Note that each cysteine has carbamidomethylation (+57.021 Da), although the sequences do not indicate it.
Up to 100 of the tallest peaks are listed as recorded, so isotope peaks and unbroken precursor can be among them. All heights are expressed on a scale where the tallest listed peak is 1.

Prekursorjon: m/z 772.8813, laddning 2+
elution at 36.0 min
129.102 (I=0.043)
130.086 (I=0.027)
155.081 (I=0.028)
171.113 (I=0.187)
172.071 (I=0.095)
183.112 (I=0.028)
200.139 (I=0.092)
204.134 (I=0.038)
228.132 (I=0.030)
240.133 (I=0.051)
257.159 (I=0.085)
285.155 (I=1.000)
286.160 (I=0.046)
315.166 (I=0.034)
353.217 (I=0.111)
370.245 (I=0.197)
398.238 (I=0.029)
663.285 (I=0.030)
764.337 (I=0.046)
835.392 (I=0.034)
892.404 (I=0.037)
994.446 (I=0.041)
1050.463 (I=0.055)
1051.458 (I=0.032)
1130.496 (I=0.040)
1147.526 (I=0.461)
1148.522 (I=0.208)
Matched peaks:
  204.134 y_2 +GK
  663.285 y_6
  764.337 y_7 +T
  835.392 y_8 +A
  892.404 y_9 +G
  1050.463 y_11 +GT
  1147.526 y_12 +P
  171.113 b_2 +LG
  285.155 b_3 +N
  398.238 b_4 +L
  129.102 y_1-H2O
  130.086 y_1-NH3
  315.166 y_3-H2O
  1130.496 y_12-NH3
  257.159 a_3
  370.245 a_4
  155.081 int(PG)
  172.071 int(GN)
  286.160 b_3 iso1
  1051.458 y_11 iso1
  1148.522 y_12 iso1
Proposed peptide: LGNLPGTGATNSEEGK
Posterior probability: 0.99
Competing matches: none
Modifications: none | Matched intensity: 89% | Bond coverage: 9 of 15 | Stretches of unproven order: L1-G2, G6-T7, N11-E14, G15-K16

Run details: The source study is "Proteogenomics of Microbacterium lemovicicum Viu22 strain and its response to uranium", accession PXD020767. In terms of species, the sample is from Microbacterium sp. LEw-1055. Proteolysis was carried out with trypsin. MS used: Q Exactive HF.